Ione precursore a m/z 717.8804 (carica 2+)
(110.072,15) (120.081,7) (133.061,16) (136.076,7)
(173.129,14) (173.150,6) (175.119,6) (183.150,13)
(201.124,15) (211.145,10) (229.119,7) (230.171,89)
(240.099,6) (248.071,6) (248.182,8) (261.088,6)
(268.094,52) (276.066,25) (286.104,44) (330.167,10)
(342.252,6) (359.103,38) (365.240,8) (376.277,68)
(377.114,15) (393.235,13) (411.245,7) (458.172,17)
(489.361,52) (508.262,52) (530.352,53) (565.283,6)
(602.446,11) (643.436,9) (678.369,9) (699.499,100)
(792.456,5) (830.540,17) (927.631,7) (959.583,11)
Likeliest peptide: DC[+57.0215]TVEMPILK[+229.1629]
ID confidence: 0.99
Other contenders: none found
Elemental formula: C59[13C]4H108N13[15N]O19S2; Precursor mass error: +0.1 ppm; Matched intensity: 60%; Order taken from the database: D1-C2
Matched peaks:
int TV-CO: 173.13
int PI-CO: 183.15
int TV: 201.12
int PI: 211.15
int VE: 229.12
intact tag: 230.17
a2: 248.07
b2: 276.07
int TVE: 330.17
b3-H2O: 359.10
y1: 376.28
b3: 377.11
b4-H2O: 458.17
y2: 489.36
y3: 602.45
y4: 699.50
y5: 830.54
y6: 959.58

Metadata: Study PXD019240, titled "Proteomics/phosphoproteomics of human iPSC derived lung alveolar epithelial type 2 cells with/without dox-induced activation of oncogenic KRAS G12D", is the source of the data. The biological source of the sample is Homo sapiens. Conditions of this sample: strain: iPSC line with NKX2-1 GFP and SFTPC tdTomato reporters; material: iPSC-derived alveolar epithelial type 2 cells; genotype: doxycycline-inducible KRAS G12D in AAVS1; extract: whole proteome; tmt mix: doxycycline vs vehicle. Digestion protease: trypsin. The mass spectrometer used for acquisition was Q Exactive HF-X. These are deconvoluted peaks, so an ion of higher charge, the precursor included, can appear at its 1+ m/z.